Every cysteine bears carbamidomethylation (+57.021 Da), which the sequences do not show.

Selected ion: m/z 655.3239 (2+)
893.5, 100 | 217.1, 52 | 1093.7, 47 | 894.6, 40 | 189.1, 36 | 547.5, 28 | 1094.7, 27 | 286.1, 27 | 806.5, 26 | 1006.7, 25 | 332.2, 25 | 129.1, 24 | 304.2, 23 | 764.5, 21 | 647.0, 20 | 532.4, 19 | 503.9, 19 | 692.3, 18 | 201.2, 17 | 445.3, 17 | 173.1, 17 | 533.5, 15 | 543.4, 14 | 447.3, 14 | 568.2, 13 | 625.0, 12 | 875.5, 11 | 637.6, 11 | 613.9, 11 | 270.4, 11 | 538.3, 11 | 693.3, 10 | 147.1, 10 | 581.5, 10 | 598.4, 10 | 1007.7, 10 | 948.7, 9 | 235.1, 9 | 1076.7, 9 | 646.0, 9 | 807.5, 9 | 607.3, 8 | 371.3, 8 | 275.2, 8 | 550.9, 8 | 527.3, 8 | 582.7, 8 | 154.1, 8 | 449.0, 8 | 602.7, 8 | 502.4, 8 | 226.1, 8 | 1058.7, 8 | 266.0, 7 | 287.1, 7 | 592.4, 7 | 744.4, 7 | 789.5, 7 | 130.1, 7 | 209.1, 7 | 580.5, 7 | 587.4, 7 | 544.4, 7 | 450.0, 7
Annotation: 147.1 = y1 +K | 275.2 = y2 +K | 332.2 = y3 +G | 445.3 = y4 +I | 532.4 = y5 +S | 692.3 = y6 +C | 806.5 = y7 +N | 893.5 = y8 +S | 447.3 = y8++ | 1006.7 = y9 +L | 503.9 = y9++ | 1093.7 = y10 +S | 547.5 = y10++ | 217.1 = b2 +SE | 304.2 = b3 +S | 129.1 = y1-H2O | 789.5 = y7-NH3 | 875.5 = y8-H2O | 286.1 = b3-H2O | 189.1 = a2 | 693.3 = y6 iso1 | 807.5 = y7 iso1 | 894.6 = y8 iso1 | 1007.7 = y9 iso1 | 1094.7 = y10 iso1
Suggested sequence: SESLSNCSIGKK (99%)
Calculated mass: 1308.6344 Da | Error: -0.9 ppm | Matched intensity: 62% | Bonds covered: 10 of 11 | Protein match: Ankyrin repeat and SAM domain-containing protein 1A (ANKS1A, Q92625) | Species: Homo sapiens | Neutral mass: 1308.633 Da | Order not fixed by the main ion series: S1-E2

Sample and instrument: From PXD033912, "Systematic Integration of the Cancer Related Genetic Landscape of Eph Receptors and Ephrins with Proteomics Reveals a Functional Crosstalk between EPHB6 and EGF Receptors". Material from Homo sapiens was analysed. Recorded for this sample: strain: HEK293 Flp-In T-REx; material: cells; extract: streptavidin pulldown (BioID). MS instrument: Orbitrap Fusion. MS2 resolution: low (0.5 m/z tolerance).